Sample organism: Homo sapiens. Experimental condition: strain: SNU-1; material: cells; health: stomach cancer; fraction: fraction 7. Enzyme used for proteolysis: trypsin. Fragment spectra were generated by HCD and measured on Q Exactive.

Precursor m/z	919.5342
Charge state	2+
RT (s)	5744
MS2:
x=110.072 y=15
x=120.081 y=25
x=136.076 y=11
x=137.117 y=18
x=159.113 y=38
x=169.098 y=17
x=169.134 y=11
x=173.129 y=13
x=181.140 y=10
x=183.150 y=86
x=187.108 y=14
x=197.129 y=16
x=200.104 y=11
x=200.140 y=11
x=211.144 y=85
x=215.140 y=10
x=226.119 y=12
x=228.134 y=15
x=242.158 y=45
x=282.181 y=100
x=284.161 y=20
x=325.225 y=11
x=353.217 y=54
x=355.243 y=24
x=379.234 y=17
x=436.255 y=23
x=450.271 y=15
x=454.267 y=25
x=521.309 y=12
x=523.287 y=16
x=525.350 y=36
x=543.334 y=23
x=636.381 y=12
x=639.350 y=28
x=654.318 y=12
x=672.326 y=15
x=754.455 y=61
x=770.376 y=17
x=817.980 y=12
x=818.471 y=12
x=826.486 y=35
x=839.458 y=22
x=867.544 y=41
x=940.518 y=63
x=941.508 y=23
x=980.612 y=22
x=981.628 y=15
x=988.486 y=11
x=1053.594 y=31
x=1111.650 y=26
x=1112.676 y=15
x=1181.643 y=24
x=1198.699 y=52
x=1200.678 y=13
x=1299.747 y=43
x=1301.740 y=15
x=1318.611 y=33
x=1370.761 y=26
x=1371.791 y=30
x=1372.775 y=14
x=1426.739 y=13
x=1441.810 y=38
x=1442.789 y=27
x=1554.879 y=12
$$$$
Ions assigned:
- 137.117: y1-H2O+
- 159.113: a2+
- 169.098: b2-H2O+
- 187.108: b2+
- 242.158: y2+
- 282.181: int(PLA)
- 284.161: b3+
- 353.217: int(PLAA)
- 355.243: y3+
- 379.234: b4-H2O+
- 450.271: b5-H2O+
- 454.267: int(PLAAT)
- 521.309: b6-H2O+
- 525.350: y5+
- 636.381: y6-NH3+
- 754.455: y7+
- 817.980: y16-NH3++
- 826.486: y16++
- 867.544: y8+
- 980.612: y9+
- 1111.650: y10+
- 1198.699: y11+
- 1299.747: y12+
- 1370.761: b14+
- 1441.810: y14+
- 1554.879: y15+
Ranked matches:
* SVPLAATSMLITQGLISK(+8.01) - 0.99
Mods: a heavy SILAC label on K18
Molecular formula: C75[13C]6H144N18[15N]2O25S
Monoisotopic mass: 1837.0474 Da
Mass error: +3.5 ppm
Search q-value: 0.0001
Taxon: Homo sapiens
Order not fixed by the main ion series: S1-V2, T12-Q13, S17-K18